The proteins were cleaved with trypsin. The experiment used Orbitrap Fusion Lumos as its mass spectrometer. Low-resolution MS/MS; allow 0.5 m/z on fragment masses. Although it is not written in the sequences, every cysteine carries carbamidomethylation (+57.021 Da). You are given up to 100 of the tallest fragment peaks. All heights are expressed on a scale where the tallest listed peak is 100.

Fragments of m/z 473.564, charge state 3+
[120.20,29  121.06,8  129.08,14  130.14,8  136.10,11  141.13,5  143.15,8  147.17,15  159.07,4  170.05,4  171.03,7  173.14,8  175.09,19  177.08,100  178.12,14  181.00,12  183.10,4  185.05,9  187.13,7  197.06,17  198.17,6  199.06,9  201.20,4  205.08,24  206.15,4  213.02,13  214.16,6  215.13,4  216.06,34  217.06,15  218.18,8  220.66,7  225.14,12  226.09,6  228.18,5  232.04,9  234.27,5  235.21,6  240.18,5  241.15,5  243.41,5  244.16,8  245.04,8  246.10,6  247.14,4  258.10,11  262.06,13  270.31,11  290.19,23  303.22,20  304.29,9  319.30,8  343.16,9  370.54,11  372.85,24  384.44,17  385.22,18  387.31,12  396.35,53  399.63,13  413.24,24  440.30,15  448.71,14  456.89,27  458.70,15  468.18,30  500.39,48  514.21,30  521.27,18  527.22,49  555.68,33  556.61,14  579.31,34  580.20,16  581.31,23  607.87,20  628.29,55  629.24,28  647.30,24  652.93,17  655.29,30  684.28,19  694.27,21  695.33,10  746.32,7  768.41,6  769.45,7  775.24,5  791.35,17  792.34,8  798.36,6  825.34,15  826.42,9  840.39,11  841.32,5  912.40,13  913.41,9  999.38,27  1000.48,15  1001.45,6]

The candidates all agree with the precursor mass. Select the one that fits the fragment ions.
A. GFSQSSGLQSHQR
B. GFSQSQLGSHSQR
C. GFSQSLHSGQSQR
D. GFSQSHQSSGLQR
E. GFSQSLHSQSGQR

Option A.

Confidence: 99%
Peak assignments:
175.09 y1
303.22 y2
440.30 y3
220.66 y3^2
527.22 y4
655.29 y5
768.41 y6
825.34 y7
413.24 y7^2
912.40 y8
456.89 y8^2
999.38 y9
500.39 y9^2
607.87 y11^2
205.08 b2
187.13 b2-H2O
746.32 b8-H2O
177.08 a2
826.42 y7 iso1
913.41 y8 iso1
1000.48 y9 iso1